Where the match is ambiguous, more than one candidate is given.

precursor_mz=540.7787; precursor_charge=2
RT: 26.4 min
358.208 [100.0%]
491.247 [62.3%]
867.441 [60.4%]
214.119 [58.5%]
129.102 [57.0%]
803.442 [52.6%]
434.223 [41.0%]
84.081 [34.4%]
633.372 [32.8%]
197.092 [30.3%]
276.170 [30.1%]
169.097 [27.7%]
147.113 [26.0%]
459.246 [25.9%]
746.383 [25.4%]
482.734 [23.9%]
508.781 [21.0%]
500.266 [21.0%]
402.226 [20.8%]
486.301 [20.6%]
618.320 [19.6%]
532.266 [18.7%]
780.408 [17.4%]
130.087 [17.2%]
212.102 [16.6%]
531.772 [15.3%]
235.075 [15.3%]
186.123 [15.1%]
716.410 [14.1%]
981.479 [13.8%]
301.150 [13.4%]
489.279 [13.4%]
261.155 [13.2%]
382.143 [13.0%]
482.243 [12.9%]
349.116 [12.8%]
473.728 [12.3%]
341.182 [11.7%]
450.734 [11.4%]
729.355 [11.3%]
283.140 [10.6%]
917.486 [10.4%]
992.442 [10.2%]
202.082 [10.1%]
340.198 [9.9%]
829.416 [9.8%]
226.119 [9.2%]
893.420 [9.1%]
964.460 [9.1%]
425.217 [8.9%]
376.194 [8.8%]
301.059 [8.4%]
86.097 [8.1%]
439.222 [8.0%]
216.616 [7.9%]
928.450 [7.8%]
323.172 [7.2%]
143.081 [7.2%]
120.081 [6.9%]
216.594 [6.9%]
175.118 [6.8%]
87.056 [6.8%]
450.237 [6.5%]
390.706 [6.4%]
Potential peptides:
1. VNSM[Oxidation]FKPNK | 99%
PTMs: oxidation on M4; Formula: C47H77N13O14S; Calculated monoisotopic mass: 1079.5434 Da; Bonds covered: 8 of 8; Source protein: Putative RagA protein (PBR_0001, D8DXH1); Protein positions: 382-390; Species: Segatella baroniae; Precursor neutral mass: 1079.543 Da; Order not shown by the fragments: none
Labelled peaks: 84.081 = Imm-K-NH3 | 87.056 = Imm-N | 120.081 = Imm-F | 129.102 = y1-H2O | 130.087 = y1-NH3 | 147.113 = y1 | 186.123 = a2 | 197.092 = b2-NH3 | 202.082 = int NS | 212.102 = int PN | 214.119 = b2 | 235.075 = int SM[Oxidation] | 261.155 = y2 | 276.170 = int FK | 283.140 = b3-H2O | 301.150 = b3 | 340.198 = y3-H2O | 341.182 = y3-NH3 | 349.116 = int NSM[Oxidation] | 358.208 = y3 | 382.143 = int SM[Oxidation]F | 390.706 = y6(2+) | 402.226 = y7-CH4SO(2+) | 425.217 = y7-H2O(2+) | 434.223 = y7(2+) | 459.246 = y8-CH4SO(2+) | 482.243 = y8-H2O(2+) | 482.734 = y8-NH3(2+) | 486.301 = y4 | 491.247 = y8(2+) | 508.781 = precursor-CH4SO(2+) | 531.772 = precursor-H2O(2+) | 532.266 = precursor-NH3(2+) | 633.372 = y5 | 716.410 = y6-CH4SO | 780.408 = y6 | 803.442 = y7-CH4SO | 867.441 = y7 | 917.486 = y8-CH4SO | 964.460 = y8-NH3 | 981.479 = y8
Looks chimeric with: STM[Oxidation]QELNSR (2+, m/z 541.25): 175.118 = y1 | 376.194 = y3 | 489.279 = y4 | 618.320 = y5 | 746.383 = y6 | 893.420 = y7

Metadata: Species: Segatella baroniae B14. Protein extraction, SDS-PAGE, in-gel tryptic digest, STAGE tips; nano-LC (C18, 110 min gradient) on Q Exactive HF-X, label-free quantification with MaxQuant. Recorded for this sample: strain: B14; material: cells; medium: M2-B. Digestion of the proteins employed trypsin. The data were collected using HCD fragmentation.